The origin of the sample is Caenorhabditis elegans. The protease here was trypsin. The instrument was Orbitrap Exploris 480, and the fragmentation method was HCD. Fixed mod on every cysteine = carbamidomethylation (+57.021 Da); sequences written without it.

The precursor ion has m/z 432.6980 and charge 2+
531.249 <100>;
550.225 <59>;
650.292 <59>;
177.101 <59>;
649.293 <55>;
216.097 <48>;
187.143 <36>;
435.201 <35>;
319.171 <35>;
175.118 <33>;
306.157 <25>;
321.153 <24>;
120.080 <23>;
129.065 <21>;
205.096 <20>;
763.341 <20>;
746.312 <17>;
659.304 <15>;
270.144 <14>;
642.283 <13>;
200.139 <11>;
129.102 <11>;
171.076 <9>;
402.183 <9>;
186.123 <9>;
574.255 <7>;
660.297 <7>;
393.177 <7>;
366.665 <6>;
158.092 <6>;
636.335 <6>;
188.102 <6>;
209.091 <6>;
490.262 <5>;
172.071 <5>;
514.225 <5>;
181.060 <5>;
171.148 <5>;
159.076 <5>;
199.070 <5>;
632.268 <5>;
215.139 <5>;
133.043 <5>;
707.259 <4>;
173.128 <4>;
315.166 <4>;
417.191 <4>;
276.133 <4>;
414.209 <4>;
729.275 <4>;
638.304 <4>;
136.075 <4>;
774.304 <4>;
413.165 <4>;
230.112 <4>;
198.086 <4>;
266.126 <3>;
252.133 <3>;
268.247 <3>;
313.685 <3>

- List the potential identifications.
  #1 TNVDEMR, 99%

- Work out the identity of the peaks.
  y4+ at 550.225, y5+ at 649.293, b2+ at 216.097, y3+ at 435.201, y1+ at 175.118, y2+ at 306.157, y6+ at 763.341, y6-NH3+ at 746.312, y1-NH3+ at 158.092, a2+ at 188.102, b2-NH3+ at 199.070, y5-NH3+ at 632.268, b3+ at 315.166, y3-H2O+ at 417.191, b4-NH3+ at 413.165, b2-H2O+ at 198.086

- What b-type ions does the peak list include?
  b2 and b3.

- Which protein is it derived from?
  Septin-type G domain-containing protein (unc-61, Q8I4C9), residues 408 to 414.

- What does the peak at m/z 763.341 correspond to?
  The signal at m/z 763.341 is annotated y6+: the last 6 residues (NVDEMR), charge 1+.